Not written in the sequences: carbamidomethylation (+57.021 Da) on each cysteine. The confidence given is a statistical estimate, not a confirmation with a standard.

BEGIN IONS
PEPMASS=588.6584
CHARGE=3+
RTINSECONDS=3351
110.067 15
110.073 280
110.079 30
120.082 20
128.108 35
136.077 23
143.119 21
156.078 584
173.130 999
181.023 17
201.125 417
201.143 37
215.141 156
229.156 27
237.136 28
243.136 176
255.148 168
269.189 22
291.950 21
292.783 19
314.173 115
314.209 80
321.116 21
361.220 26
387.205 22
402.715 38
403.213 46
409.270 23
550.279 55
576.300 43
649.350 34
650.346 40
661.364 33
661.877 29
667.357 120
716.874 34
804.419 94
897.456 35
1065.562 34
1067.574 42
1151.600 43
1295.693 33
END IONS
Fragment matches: 156.078 -> y1 +H | 255.148 -> y2 +V | 667.357 -> y6 | 804.419 -> y7 +H | 402.715 -> y7(2+) | 1151.600 -> y10 +SFL | 576.300 -> y10(2+) | 661.364 -> y12(2+) +AV | 201.125 -> b2 +SL | 314.209 -> b3 +L | 237.136 -> y2-H2O | 716.874 -> y13-H2O(2+) | 173.130 -> a2 | 215.141 -> internal LE-CO | 243.136 -> internal LE | 314.173 -> internal LEA | 110.073 -> H immonium | 120.082 -> F immonium
Hits:
1. SLLEAVSFLHANNIVH, firm
Modified residues: none
Formula: C80H126N22O23
Protein match: Phosphorylase b kinase gamma catalytic chain, liver/testis isoform (PHKG2, P15735)
Residues: 136-151
Protein's organism: Homo sapiens
Neutral mass: 1762.953 Da
Order taken from the database: S1-L2, A5-V6, S7-L9, A11-I14

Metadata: The sample was obtained from Homo sapiens. Peptide fragmentation: HCD.